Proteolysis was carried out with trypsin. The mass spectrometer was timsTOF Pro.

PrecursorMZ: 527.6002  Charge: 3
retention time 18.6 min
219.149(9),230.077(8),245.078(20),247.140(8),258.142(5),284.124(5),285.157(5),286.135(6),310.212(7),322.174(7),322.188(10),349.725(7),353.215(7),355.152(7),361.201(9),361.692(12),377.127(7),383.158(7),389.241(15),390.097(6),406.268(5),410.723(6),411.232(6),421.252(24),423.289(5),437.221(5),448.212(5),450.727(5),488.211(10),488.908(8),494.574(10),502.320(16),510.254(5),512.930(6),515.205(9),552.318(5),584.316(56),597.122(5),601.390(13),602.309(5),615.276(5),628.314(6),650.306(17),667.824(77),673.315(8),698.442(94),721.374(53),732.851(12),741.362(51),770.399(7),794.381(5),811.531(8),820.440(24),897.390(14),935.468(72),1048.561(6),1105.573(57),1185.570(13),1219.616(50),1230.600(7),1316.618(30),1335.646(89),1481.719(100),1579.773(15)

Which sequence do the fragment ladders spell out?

Since the precursor at m/z 527.6002 has charge 3+, its neutral mass is 1579.779 Da.

Stepping through the y ions from the C-terminus, beginning from water plus a proton (19.018):
y2 322.188: +303.170 = a gap consistent with F + R
y3 421.252: +99.064 = V
y4 584.316: +163.064 = Y
y5 721.374: +137.058 = H
y6 820.440: +99.066 = V
y7 935.468: +115.028 = D
y8 1048.561: +113.093 = L/I
y9 1105.573: +57.012 = G
y10 1219.616: +114.043 = N
y12 1481.719: +262.103 = a gap consistent with D + F
The last y ion falls 99.07 short of MH+, which corresponds to V

So far the sequence reads V[262.103]NGLDVHYV[303.170], with masses in place of the unread parts. Each L may be isoleucine.

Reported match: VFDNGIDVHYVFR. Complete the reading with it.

262.103 Da is FD, whose residues add up to 262.095.
303.170 Da is FR, whose residues add up to 303.170.
Total: 1579.778 Da calculated, 1579.779 Da from the precursor.

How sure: 99%
Assigned peaks:
y2: 322.188
y3: 421.252
y4: 584.316
y5: 721.374
y6: 820.440
y6++: 410.723
y7: 935.468
y8: 1048.561
y9: 1105.573
y10: 1219.616
y11++: 667.824
y12: 1481.719
y12++: 741.362
y12+++: 494.574
b2: 247.140
y11-H2O: 1316.618
y12-NH3++: 732.851
b6-H2O: 628.314
a2: 219.149
DN internal: 230.077
NGI internal: 285.157